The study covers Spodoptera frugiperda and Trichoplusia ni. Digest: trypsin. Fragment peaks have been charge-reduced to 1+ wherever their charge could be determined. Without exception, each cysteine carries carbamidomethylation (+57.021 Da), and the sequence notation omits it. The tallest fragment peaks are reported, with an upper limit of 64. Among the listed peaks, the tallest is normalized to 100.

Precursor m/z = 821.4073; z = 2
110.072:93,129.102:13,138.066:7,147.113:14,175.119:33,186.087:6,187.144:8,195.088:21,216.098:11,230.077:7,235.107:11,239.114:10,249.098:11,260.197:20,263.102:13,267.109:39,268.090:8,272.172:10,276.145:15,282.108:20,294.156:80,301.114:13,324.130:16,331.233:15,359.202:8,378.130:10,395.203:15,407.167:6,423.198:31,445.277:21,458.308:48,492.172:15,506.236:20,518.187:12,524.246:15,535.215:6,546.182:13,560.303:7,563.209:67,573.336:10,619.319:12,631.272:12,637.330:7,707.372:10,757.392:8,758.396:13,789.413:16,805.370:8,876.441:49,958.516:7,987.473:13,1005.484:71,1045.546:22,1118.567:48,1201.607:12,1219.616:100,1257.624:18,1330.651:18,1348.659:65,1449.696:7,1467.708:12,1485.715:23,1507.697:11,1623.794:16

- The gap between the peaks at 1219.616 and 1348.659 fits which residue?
  Delta = 129.043; match: glutamate (E) (residue mass 129.043).

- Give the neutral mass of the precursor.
  Evaluating 2 × (m/z − 1.00728) gives 1640.800 Da.

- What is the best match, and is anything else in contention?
  VGHETIESSEDAVLR
Conf.: 0.99

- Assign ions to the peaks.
  175.119 [y1] | 458.308 [y4] | 573.336 [y5] | 789.413 [y7] | 876.441 [y8] | 1005.484 [y9] | 1118.567 [y10] | 1219.616 [y11] | 1348.659 [y12] | 1485.715 [y13] | 294.156 [b3] | 423.198 [b4] | 524.246 [b5] | 637.330 [b6] | 1467.708 [b14] | 987.473 [y9-H2O] | 1201.607 [y11-H2O] | 1330.651 [y12-H2O] | 276.145 [b3-H2O] | 506.236 [b5-H2O] | 619.319 [b6-H2O] | 1449.696 [b14-H2O] | 129.102 [a2] | 395.203 [a4] | 195.088 [int GH] | 239.114 [int HE-CO] | 249.098 [int HE-H2O] | 267.109 [int HE] | 324.130 [int GHE] | 110.072 [imm H]

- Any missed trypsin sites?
  No site was missed.

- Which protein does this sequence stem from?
  Vinculin (LOC118280713, A0A9R0DJB7, Spodoptera frugiperda), residues 56 to 70.

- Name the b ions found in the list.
  b3, b4, b5, b6 and b14.